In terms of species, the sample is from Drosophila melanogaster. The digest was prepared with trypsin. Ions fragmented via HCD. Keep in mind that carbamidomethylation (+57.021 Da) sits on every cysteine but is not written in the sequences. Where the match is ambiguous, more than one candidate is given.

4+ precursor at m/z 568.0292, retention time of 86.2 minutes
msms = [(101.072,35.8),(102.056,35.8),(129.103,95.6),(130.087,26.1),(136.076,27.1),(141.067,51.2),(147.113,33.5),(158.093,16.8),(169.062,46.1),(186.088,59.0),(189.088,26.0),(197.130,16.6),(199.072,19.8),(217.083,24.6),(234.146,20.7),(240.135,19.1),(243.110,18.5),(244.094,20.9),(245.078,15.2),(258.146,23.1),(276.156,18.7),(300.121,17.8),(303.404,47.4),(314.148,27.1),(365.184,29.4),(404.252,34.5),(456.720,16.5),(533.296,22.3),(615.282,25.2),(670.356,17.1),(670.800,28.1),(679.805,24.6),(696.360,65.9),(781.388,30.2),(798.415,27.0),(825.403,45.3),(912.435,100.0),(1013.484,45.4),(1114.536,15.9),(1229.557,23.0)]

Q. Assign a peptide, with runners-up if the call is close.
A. ANQIKDQIEDTTSEYEKEK
How sure: near certain

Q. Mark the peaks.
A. 147.113 y1; 276.156 y2; 404.252 y3; 533.296 y4; 696.360 y5; 825.403 y6; 912.435 y7; 456.720 y7++; 1013.484 y8; 1114.536 y9; 1229.557 y10; 615.282 y10++; 679.805 y11++; 186.088 b2; 314.148 b3; 670.356 b6; 798.415 b7; 129.103 y1-H2O; 130.087 y1-NH3; 258.146 y2-H2O; 670.800 y11-H2O++; 169.062 b2-NH3; 781.388 b7-NH3; 158.093 a2; 189.088 internal-TS; 199.072 internal-DT-H2O; 217.083 internal-DT; 243.110 internal-NQ; 244.094 internal-DQ; 245.078 internal-ED; 101.072 imm(Q); 102.056 imm(E); 136.076 imm(Y)

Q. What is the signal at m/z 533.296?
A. Identity of m/z 533.296: y4 - the last 4 residues (EKEK), charge 1+.